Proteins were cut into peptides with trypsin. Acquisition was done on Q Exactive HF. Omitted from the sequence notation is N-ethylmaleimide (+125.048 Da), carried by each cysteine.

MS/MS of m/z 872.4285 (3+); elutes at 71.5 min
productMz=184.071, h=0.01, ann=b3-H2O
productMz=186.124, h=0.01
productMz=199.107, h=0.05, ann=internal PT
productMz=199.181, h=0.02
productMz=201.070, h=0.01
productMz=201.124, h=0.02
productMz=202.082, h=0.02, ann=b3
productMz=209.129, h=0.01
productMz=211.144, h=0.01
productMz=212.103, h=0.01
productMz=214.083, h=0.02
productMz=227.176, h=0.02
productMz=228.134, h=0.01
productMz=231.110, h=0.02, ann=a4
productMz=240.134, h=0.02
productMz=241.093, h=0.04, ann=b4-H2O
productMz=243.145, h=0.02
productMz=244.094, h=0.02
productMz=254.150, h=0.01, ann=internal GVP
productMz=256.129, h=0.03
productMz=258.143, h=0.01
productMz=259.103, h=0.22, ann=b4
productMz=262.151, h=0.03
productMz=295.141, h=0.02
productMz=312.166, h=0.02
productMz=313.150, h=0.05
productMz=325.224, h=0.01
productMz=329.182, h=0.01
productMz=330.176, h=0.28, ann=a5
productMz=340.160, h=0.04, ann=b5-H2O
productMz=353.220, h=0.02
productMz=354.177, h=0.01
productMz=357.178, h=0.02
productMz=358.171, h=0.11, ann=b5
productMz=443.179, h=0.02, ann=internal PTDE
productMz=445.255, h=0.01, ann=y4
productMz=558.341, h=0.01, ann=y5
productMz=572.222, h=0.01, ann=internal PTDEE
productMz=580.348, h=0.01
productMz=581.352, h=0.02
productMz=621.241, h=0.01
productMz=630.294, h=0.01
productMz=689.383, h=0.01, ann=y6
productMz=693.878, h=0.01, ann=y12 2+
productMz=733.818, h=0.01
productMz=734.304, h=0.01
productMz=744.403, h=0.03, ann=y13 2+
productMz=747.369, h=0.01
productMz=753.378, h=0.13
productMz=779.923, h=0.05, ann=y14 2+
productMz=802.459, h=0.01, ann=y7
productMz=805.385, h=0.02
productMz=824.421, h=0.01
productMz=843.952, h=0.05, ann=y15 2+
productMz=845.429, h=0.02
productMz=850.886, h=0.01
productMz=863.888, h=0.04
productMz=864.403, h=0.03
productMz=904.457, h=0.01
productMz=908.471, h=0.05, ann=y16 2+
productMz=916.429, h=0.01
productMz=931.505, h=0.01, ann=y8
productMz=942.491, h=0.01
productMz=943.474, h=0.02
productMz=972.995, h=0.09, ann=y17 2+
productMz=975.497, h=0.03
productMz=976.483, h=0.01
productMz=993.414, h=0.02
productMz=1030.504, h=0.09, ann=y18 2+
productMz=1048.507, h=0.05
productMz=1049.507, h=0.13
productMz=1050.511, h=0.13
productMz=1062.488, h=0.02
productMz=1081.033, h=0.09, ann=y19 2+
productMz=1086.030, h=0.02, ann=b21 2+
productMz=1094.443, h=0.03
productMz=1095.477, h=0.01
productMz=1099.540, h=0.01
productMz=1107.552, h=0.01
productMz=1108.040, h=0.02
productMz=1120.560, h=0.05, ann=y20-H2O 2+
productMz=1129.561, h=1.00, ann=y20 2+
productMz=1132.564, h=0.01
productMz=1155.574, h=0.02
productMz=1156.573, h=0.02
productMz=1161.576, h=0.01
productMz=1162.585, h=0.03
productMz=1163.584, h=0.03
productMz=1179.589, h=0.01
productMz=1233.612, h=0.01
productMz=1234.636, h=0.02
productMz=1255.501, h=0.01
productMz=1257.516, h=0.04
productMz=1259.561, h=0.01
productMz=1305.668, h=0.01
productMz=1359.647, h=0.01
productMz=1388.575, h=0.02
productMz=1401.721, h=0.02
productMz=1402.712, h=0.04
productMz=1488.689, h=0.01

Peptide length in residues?
The peptide has 25 residues.

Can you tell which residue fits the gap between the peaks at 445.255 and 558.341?
The gap is 113.086, which matches leucine or isoleucine (L/I), residue mass 113.084.

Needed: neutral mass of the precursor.
Computed: 2614.264 Da. Method: (m/z − 1.00728) × 3.

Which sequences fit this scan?
SGGGVPTDEEQATGLEREIMIAAQR
Reliability: 0.99

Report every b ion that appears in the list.
b3, b4, b5 and b21.

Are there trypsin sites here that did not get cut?
Yes: after R17 (1 in all).

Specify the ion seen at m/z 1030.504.
The ion y18 2+ accounts for m/z 1030.504: the last 18 residues (DEEQATGLEREIMIAAQR), charge 2+.